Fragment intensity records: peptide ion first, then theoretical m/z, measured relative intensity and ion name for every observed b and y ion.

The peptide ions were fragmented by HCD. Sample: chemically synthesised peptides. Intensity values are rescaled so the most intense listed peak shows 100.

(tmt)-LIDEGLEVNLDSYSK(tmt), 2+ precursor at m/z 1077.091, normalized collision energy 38
343.254 <100> <b1>;
376.276 <39> <y1>;
456.338 <35> <b2>;
463.308 <41> <y2>;
571.365 <82> <b3>;
626.371 <14> <y3>;
700.408 <22> <b4>;
713.403 <58> <y4>;
757.429 <23> <b5>;
828.430 <14> <y5>;
870.513 <17> <b6>;
941.514 <8> <y6>;
999.556 <29> <b7>;
1055.557 <15> <y7>;
1098.624 <10> <b8>;
1154.625 <9> <y8>;
1212.667 <8> <b9>;
1283.668 <6> <y9>;
1325.751 <2> <b10>;
1396.752 <1> <y10>;
1440.778 <6> <b11>;
1453.774 <4> <y11>;
1582.816 <3> <y12>;
1697.843 <1> <y13>

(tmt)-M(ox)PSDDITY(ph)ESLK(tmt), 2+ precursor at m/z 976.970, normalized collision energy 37
376.276 <100> <y1>;
377.206 <46> <b1>;
489.360 <20> <y2>;
576.392 <35> <y3>;
676.317 <6> <b4>;
705.434 <19> <y4>;
788.871 <5> <y11^2+>;
791.344 <9> <b5>;
948.464 <11> <y5>;
1005.476 <3> <b7>;
1049.512 <18> <y6>;
1162.596 <15> <y7>;
1277.623 <16> <y8>;
1392.650 <5> <y9>;
1576.734 <20> <y11>

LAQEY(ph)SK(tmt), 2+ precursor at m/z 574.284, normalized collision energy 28
185.128 <2> <b2>;
313.187 <5> <b3>;
376.276 <100> <y1>;
442.230 <3> <b4>;
463.308 <7> <y2>;
482.223 <15> <y5^2+>;
517.742 <6> <y6^2+>;
706.337 <5> <y3>;
835.380 <6> <y4>

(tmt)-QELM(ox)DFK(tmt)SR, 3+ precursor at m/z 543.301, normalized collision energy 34
120.081 <4> <Imm-F>;
175.119 <10> <y1>;
262.151 <2> <y2>;
310.208 <2> <y3^2+>;
358.229 <6> <b1>;
383.742 <100> <y4^2+>;
441.256 <6> <y5^2+>;
487.271 <16> <b2>;
571.315 <5> <y7^2+>;
600.355 <7> <b3>;
635.837 <2> <y8^2+>;
683.876 <3> <b7^2+>;
727.392 <3> <b8^2+>;
862.418 <5> <b5>

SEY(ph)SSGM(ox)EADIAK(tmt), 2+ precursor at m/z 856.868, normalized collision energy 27
217.082 <11> <b2>;
376.276 <83> <y1>;
447.313 <100> <y2>;
460.112 <69> <b3>;
547.144 <36> <b4>;
560.397 <41> <y3>;
675.424 <76> <y4>;
746.461 <56> <y5>;
748.831 <38> <y11^2+>;
838.232 <9> <b7>;
875.504 <35> <y6>;
967.275 <9> <b8>;
1022.539 <9> <y7>;
1038.312 <15> <b9>;
1079.560 <36> <y8>;
1153.339 <16> <b10>;
1166.592 <32> <y9>;
1253.625 <28> <y10>;
1266.423 <9> <b11>

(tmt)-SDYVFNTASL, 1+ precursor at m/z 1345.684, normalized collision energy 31
317.202 <7> <b1>;
432.229 <80> <b2>;
595.292 <79> <b3>;
694.361 <100> <b4>;
841.429 <53> <b5>;
955.472 <50> <b6>;
1056.520 <26> <b7>;
1127.557 <24> <b8>;
1214.589 <9> <b9>

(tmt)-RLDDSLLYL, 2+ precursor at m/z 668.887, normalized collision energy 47
132.102 <4> <y1>;
295.165 <10> <y2>;
365.208 <100> <b4^2+>;
386.271 <11> <b1>;
408.724 <37> <b5^2+>;
465.266 <8> <b6^2+>;
499.355 <3> <b2>;
614.382 <16> <b3>;
729.409 <37> <b4>;
816.441 <16> <b5>;
929.525 <6> <b6>

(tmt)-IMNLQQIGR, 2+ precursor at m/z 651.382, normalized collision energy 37
175.119 <41> <y1>;
232.140 <14> <y2>;
343.254 <70> <b1>;
345.224 <8> <y3>;
473.283 <12> <y4>;
474.295 <30> <b2>;
588.338 <83> <b3>;
601.342 <14> <y5>;
701.422 <52> <b4>;
714.426 <14> <y6>;
828.469 <33> <y7>;
829.480 <66> <b5>;
957.539 <42> <b6>;
959.509 <100> <y8>;
1070.623 <8> <b7>

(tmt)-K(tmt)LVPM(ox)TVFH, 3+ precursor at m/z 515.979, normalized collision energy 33
156.077 <100> <y1>;
294.218 <5> <b1^2+>;
303.145 <34> <y2>;
350.760 <16> <b2^2+>;
374.178 <1> <y6^2+>;
400.294 <65> <b3^2+>;
402.214 <2> <y3>;
448.820 <2> <b4^2+>;
503.261 <1> <y4>;
522.338 <21> <b5^2+>;
572.862 <41> <b6^2+>;
587.428 <3> <b1>;
622.396 <20> <b7^2+>;
695.930 <7> <b8^2+>;
700.512 <5> <b2>;
747.349 <3> <y6>;
799.581 <13> <b3>